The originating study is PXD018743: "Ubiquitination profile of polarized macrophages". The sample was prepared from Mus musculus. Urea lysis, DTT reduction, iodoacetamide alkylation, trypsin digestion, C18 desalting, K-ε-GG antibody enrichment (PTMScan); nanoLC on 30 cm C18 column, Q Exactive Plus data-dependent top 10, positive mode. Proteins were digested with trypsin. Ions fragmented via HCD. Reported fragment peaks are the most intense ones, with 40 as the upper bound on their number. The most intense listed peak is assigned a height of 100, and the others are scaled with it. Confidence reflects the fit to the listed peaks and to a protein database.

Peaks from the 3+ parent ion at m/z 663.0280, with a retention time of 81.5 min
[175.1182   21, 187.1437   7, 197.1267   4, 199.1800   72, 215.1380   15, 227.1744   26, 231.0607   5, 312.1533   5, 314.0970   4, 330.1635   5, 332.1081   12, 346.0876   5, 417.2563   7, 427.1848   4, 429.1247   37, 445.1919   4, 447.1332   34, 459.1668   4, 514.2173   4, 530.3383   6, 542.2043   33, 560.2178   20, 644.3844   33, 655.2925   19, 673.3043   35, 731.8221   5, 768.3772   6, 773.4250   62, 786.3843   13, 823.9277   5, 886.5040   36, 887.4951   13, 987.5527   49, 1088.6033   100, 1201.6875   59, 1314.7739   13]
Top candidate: ILDDDTIITTLENLK[GG]R [99%]
Theoretical neutral mass: 1986.0633 Da
Error: -0.6 ppm
Share of listed intensity explained: 84%
Bond coverage: 11 of 15
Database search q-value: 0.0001
From protein: Cytoplasmic dynein 1 heavy chain 1 (Dync1h1, Q9JHU4)
Protein positions: 3758-3773
Organism: Mus musculus
Precursor neutral mass: 1986.062 Da
Peak assignments:
- 175.1182: y(1) +R
- 417.2563: y(2) +K[GG]
- 530.3383: y(3) +L
- 644.3844: y(4) +N
- 773.4250: y(5) +E
- 886.5040: y(6) +L
- 987.5527: y(7) +T
- 1088.6033: y(8) +T
- 1201.6875: y(9) +I
- 1314.7739: y(10) +I
- 227.1744: b(2) +IL
- 673.3043: b(6)
- 786.3843: b(7) +I
- 655.2925: b(6)-H2O
- 768.3772: b(7)-H2O
- 199.1800: a(2)
- 187.1437: internal-TI-CO
- 197.1267: internal-TI-H2O
- 215.1380: internal-TI
- 231.0607: internal-DD
- 312.1533: internal-DTI-H2O
- 314.0970: internal-DDT-H2O
- 330.1635: internal-DTI
- 332.1081: internal-DDT
- 346.0876: internal-DDD
- 445.1919: internal-DDTI
- 447.1332: internal-DDDT